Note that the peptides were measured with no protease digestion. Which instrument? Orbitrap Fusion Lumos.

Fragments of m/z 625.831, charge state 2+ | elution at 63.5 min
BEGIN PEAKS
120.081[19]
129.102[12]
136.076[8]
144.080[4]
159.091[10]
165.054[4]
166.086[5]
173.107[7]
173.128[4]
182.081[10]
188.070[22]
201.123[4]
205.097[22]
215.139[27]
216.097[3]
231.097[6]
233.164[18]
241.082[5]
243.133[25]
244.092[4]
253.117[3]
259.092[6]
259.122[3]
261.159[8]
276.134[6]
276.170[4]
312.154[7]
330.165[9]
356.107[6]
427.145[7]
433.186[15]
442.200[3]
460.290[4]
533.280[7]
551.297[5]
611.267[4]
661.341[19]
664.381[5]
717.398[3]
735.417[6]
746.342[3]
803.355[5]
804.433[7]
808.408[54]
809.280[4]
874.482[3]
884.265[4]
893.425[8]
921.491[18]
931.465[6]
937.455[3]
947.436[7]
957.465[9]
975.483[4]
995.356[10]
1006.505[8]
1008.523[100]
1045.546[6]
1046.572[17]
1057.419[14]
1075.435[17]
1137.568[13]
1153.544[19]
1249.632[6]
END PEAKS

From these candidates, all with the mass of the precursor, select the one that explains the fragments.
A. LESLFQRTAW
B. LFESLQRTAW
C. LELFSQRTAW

It's A: LESLFQRTAW.

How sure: very high
Peak annotations: y1 (205.097); y2 (276.134); y4 (533.280); y5 (661.341); y6 (808.408); y7 (921.491); y8 (1008.523); y9 (1137.568); b2 (243.133); b3 (330.165); b7 (874.482); b3-18 (312.154); a2 (215.139); int. SL-28 (173.128); int. SL (201.123); int. LF-28 (233.164); int. LF (261.159); imm F (120.081); imm W (159.091)